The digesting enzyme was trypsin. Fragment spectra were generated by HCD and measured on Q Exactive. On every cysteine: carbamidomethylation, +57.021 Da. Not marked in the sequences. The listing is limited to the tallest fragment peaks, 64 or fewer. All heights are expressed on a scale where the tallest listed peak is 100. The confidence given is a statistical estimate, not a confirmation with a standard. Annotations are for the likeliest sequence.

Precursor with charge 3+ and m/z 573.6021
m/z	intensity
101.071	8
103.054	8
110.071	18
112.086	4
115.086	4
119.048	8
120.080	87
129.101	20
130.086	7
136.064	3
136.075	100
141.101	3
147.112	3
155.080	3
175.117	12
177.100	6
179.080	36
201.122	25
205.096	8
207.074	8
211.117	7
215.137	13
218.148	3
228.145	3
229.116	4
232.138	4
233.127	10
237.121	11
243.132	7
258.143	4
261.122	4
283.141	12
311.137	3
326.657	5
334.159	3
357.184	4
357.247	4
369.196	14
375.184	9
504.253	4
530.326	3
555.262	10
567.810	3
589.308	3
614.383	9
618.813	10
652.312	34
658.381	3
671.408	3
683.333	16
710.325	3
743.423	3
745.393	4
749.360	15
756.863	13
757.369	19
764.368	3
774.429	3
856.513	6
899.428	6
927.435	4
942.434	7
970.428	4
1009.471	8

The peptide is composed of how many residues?
The peptide is 14 residues long.

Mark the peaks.
110.071 -> Imm-H, 112.086 -> Imm-R-NH3, 120.080 -> Imm-F, 136.075 -> Imm-Y, 155.080 -> int PG, 175.117 -> y1, 179.080 -> a1, 207.074 -> b1, 228.145 -> int AR, 232.138 -> y2, 233.127 -> int PY-CO, 261.122 -> int PY, 326.657 -> y6++, 357.184 -> int EAR, 369.196 -> y3, 375.184 -> y7++, 504.253 -> int FEAR, 555.262 -> y5, 618.813 -> y11++, 652.312 -> y6, 683.333 -> y12++, 710.325 -> b5, 749.360 -> y7, 756.863 -> y13++, 757.369 -> y13++ isotope, 942.434 -> a7, 970.428 -> b7, 1009.471 -> y9

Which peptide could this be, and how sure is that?
- [Carbamyl]-YFEARPYPPGEHGR [0.90]

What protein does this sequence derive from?
Small ribosomal subunit protein uS4 (rpsD, Q9KXP5), residues 26 to 39.

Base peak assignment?
The ion Imm-Y accounts for m/z 136.075: the immonium ion of tyrosine.

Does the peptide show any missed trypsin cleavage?
No.

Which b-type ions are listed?
b1, b5 and b7.